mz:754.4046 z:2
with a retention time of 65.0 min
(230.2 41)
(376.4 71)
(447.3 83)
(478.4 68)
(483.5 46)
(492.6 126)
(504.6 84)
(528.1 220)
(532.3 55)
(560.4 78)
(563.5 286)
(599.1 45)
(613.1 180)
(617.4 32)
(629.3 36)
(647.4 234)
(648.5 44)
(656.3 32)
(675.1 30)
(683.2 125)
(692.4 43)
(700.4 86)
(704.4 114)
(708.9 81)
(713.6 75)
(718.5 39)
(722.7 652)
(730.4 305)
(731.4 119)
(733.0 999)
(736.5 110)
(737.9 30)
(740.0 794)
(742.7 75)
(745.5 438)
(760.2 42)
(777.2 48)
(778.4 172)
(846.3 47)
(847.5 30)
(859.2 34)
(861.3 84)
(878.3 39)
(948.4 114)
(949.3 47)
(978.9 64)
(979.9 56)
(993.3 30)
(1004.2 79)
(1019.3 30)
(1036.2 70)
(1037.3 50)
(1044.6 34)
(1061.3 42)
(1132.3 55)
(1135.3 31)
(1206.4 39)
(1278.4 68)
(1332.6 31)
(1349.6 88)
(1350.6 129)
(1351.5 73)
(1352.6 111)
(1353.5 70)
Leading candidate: [TMT6plex]-GC[Carbamidomethyl]ISMPEQK[TMT6plex] (confidence 99%)
Modifications: a TMT 6/10/11-plex tag on the N-terminus, carbamidomethylation on C2 and a TMT 6/10/11-plex tag on K9 | Calculated mass: 1506.7940 Da | Share of listed intensity explained: 27% | Cleavages seen: 6 of 8 | Source protein: Nuclear receptor coactivator 4 (NCOA4, Q13772) | Neutral mass: 1506.795 Da
Matched peaks:
y(1)+ 376.4
b(2)+ 447.3
y(2)+ 504.6
a(3)+ 532.3
b(3)+ 560.4
b(4)-H2O+ 629.3
b(4)+ 647.4
b(4)+ iso1 648.5
y(4)+ 730.4
y(4)+ iso1 731.4
precursor-H2O++ 745.5
b(5)-H2O+ 760.2
b(5)+ 778.4
y(5)+ 861.3
y(6)+ 948.4
y(6)+ iso1 949.3
y(7)-NH3+ 1044.6

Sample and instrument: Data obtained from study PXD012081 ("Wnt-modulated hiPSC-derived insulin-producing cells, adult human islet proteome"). The specimen is from Homo sapiens. Conditions of this sample: run type: fraction series; material: hiPSC-derived pancreatic endocrine cells and adult pancreatic islets (mixed in TMT pool); extract: basic pH reversed-phase peptide fraction. The peptides come from proteins digested with trypsin. These are CID spectra acquired on Orbitrap Fusion. Fragments were measured at unit resolution, so match them within 0.5 m/z.